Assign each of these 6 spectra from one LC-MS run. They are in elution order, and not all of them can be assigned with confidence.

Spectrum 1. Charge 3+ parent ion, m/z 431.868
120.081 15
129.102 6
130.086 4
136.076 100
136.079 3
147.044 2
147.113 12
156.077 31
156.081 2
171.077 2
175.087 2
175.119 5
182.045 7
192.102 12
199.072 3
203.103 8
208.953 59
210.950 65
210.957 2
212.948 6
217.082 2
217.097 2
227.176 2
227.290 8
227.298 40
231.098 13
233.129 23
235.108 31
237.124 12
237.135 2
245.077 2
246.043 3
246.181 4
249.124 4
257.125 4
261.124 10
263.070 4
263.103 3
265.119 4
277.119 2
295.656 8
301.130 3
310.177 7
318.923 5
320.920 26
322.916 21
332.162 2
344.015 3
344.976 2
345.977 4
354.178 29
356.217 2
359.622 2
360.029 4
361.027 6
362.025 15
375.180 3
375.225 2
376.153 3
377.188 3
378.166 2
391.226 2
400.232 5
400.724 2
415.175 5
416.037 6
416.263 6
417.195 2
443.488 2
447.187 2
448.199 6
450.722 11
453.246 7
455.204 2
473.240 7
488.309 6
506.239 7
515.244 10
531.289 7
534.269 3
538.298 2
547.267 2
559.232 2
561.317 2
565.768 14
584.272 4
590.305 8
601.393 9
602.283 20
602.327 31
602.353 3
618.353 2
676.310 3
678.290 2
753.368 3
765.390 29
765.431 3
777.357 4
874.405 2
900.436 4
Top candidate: YTEFYHVPTH
Certainty: 99%
Modifications: none | Calculated mass: 1292.5826 Da | Stretches of unproven order: none
Peak annotations:
136.08,Imm-Y
156.08,y1
354.18,y3
120.08,Imm-F
565.77,y9^2
237.12,a2
450.72,y7^2
515.24,y8^2
295.66,y5^2
590.31,y5
453.25,y4
506.24,y8-H2O^2
448.20,int(FYH)
257.13,y2
265.12,b2
900.44,y7
753.37,y6
376.15,b3-H2O
377.19,y6^2
547.27,int(FYHV)
378.17,int(TEF)

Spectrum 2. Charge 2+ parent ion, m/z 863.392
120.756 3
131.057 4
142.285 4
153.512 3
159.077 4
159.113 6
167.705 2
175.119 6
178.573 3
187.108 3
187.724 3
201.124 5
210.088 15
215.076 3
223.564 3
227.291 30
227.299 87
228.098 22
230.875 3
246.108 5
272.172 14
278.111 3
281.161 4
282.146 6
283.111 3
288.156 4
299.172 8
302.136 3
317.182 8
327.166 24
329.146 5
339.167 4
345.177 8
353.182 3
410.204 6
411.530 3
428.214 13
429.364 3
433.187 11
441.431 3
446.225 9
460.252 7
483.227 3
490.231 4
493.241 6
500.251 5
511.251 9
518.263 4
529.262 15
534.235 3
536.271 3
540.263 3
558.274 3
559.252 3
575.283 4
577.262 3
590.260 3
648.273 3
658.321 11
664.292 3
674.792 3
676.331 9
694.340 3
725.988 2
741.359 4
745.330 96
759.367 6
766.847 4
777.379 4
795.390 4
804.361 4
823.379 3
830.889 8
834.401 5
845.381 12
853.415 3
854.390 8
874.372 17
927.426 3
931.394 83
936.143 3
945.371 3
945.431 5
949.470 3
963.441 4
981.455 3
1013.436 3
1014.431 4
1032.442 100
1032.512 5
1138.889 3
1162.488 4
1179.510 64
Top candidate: ASSVTTFTGEPN(deam)TC(cam)PR
Certainty: 60%
Alternatives: something unlisted (prob. 40%)
Peak annotations:
1032.44,y9
745.33,y6
931.39,y8
1179.51,y10
327.17,b4-H2O
228.10,b3-H2O
874.37,y7
529.26,b6-H2O
272.17,y2
428.21,b5-H2O
446.23,b5
676.33,b7-H2O
317.18,a4
854.39,p-H2O^2
345.18,b4
159.11,int(SV-CO)
175.12,y1
246.11,b3
201.12,int(VT)
834.40,b9-H2O
795.39,b8
1014.43,y9-H2O
1162.49,y10-NH3
288.16,int(SVT)
159.08,b2
963.44,b10-H2O
777.38,b8-H2O
590.26,y10^2
694.34,b7
648.27,y5
981.46,b10
187.11,int(SV)

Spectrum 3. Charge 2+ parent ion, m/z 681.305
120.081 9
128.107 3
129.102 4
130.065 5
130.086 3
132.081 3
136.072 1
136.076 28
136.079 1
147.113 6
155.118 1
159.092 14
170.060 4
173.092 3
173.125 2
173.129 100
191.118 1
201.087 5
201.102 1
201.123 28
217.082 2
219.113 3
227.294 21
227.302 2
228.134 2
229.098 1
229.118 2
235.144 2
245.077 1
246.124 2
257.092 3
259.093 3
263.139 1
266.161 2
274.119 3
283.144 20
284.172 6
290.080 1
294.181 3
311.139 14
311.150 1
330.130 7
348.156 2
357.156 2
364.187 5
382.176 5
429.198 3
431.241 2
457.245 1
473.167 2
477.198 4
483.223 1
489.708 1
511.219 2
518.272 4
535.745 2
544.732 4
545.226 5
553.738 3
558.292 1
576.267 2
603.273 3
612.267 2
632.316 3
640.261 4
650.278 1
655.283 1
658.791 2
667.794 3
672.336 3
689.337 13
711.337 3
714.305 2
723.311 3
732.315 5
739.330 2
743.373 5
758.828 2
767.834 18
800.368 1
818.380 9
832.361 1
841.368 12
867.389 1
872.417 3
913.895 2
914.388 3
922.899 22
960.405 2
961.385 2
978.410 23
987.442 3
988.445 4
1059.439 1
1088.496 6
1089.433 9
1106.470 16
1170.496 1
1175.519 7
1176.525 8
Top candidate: WSTDEANTYFK
Certainty: 99%
Modifications: none | Calculated mass: 1360.5935 Da | Stretches of unproven order: none
Peak annotations:
136.08,Imm-Y
159.09,Imm-W
120.08,Imm-F
1176.53,y10 M+1
1175.52,y10
1088.50,y9
147.11,y1
743.37,y6
129.10,y1-H2O
988.45,y8 M+1
294.18,y2
672.34,y5
987.44,y8
274.12,b2
872.42,y7
130.09,y1-NH3
246.12,a2
357.16,b3-H2O
535.75,y9-H2O^2
457.25,y3
558.29,y4

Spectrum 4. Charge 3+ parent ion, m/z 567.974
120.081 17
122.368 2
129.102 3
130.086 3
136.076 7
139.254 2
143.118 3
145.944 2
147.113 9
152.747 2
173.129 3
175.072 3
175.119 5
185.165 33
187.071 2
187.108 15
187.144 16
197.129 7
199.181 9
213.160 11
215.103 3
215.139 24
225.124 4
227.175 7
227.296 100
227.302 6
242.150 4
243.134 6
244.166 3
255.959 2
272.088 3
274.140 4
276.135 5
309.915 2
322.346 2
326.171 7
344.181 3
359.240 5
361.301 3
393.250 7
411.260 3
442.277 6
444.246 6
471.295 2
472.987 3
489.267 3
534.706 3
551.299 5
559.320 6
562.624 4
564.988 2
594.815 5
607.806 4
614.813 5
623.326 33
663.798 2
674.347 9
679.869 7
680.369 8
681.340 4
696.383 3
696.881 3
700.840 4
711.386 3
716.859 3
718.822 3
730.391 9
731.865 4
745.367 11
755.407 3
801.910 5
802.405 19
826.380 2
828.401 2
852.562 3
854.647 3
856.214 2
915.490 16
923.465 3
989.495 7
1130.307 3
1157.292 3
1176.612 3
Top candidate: ELTIGSK(cm)LQDAEIAR
Certainty: 75%
Alternatives: something unlisted (prob. 25%)
Peak annotations:
623.33,y11^2
215.14,a2
802.41,y7
915.49,y8
730.39,y13^2
674.35,y6
680.37,y12^2 M+1
679.87,y12^2
326.17,b3-H2O
559.32,y5
243.13,b2
444.25,int(IGSK(cm))
551.30,y9^2
594.82,y10^2
359.24,y3
614.81,y11-NH3^2
175.12,y1
225.12,b2-H2O
344.18,b3

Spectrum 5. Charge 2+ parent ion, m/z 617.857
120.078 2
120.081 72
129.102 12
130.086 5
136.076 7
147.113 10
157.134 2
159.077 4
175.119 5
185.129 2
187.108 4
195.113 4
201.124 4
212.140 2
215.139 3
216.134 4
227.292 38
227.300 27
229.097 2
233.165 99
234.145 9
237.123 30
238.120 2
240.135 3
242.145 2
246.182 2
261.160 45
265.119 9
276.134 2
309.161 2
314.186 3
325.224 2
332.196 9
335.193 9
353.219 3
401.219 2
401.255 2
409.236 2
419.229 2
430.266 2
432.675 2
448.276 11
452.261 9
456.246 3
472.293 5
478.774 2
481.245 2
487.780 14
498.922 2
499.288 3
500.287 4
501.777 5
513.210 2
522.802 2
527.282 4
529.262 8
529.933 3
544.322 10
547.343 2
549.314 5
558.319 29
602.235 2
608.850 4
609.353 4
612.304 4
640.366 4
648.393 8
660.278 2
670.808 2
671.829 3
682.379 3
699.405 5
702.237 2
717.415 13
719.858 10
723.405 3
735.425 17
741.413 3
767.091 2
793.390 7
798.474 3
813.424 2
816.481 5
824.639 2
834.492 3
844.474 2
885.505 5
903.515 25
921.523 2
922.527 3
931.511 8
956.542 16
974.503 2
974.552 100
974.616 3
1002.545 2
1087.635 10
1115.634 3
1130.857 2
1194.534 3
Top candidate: FLASVS(-h2o)TVLTSK
Certainty: 85%
Alternatives: something unlisted (prob. 15%)
Modifications: dehydration on S6 | Calculated mass: 1233.6969 Da | Stretches of unproven order: none
Peak annotations:
974.55,y10
233.17,a2
120.08,Imm-F
261.16,b2
903.52,y9
956.54,y10-H2O
487.78,y10^2
717.42,y7
129.10,y1-H2O
448.28,y4
147.11,y1
544.32,y11^2
1087.64,y11
335.19,y3
452.26,y9^2
234.15,y2
332.20,b3
648.39,y6
699.41,y7-H2O
885.51,y9-H2O
130.09,y1-NH3
816.48,y8
201.12,int(TV)
609.35,p-H2O^2 M+1
159.08,int(AS)
608.85,p-H2O^2
500.29,b5-H2O
216.13,y2-H2O
187.11,int(SV)
314.19,b3-H2O
798.47,y8-H2O
215.14,int(LT)
547.34,y5
430.27,y4-H2O
478.77,y10-H2O^2
157.13,int(LA-CO)
419.23,b4
401.22,b4-H2O
185.13,int(LA)

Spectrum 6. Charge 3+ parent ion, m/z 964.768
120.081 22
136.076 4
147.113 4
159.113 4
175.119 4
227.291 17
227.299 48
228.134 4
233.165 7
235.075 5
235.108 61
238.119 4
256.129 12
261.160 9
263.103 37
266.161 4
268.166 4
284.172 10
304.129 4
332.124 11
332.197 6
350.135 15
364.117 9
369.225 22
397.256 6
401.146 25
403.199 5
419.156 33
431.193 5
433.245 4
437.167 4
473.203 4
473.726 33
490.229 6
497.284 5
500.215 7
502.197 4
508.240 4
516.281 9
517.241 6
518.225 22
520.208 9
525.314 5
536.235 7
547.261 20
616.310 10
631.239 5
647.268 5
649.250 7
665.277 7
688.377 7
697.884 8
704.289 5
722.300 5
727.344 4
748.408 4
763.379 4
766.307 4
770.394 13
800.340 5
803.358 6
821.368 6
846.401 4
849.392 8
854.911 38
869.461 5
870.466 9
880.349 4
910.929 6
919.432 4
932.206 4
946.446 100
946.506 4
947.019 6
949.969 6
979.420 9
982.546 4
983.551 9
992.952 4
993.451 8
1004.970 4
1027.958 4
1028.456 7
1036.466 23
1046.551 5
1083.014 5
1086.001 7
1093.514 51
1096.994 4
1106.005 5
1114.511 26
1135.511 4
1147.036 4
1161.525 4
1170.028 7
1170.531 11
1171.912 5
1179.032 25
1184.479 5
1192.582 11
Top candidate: DFSSVEGVSM(ox)EPGTFNVFPC(cam)YQ(deam)LHK
Certainty: 55%
Alternatives: something unlisted (prob. 45%)
Peak annotations:
946.45,y7
235.11,a2
1093.51,y8
854.91,y14^2
263.10,b2
473.73,y7^2
419.16,b4-H2O
1114.51,y19^2
1179.03,y20^2
1036.47,y17^2
120.08,Imm-F
518.23,b5-H2O
547.26,y8^2
350.14,b3
256.13,int(PGT)
332.12,b3-H2O
1170.53,y20-H2O^2 M+1
1192.58,y9
616.31,int(PGTFNV)
284.17,y2
364.12,int(SM(ox)E)
993.45,y16^2 M+1
849.39,y6
536.24,b5
665.28,b6
1086.00,y18^2
1028.46,y17-NH3^2 M+1
1170.03,y20-H2O^2
821.37,b8
803.36,b8-H2O
517.24,int(PGTFN)
397.26,y3
800.34,int(PC(cam)YQ(deam)LH)
1184.48,b11
1106.01,y19-NH3^2
704.29,b7-H2O
722.30,b7
403.20,int(PGTF)
647.27,b6-H2O
235.08,int(SM(ox))
1147.04,y20-CH4SO^2
266.16,y2-H2O
919.43,y15^2
727.34,y11^2
992.95,y16^2
508.24,a5
1027.96,y17-NH3^2
147.11,y1
846.40,y14-NH3^2
437.17,b4
238.12,int(PGT-H2O)
136.08,Imm-Y

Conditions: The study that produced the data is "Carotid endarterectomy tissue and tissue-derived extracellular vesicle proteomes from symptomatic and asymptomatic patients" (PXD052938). The sample material stems from Homo sapiens. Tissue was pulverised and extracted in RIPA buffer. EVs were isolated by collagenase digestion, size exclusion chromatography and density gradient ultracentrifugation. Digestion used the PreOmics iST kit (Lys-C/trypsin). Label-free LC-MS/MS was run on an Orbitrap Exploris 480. Digestion of the proteins employed trypsin. MS/MS on Orbitrap Exploris 480, fragmentation by HCD.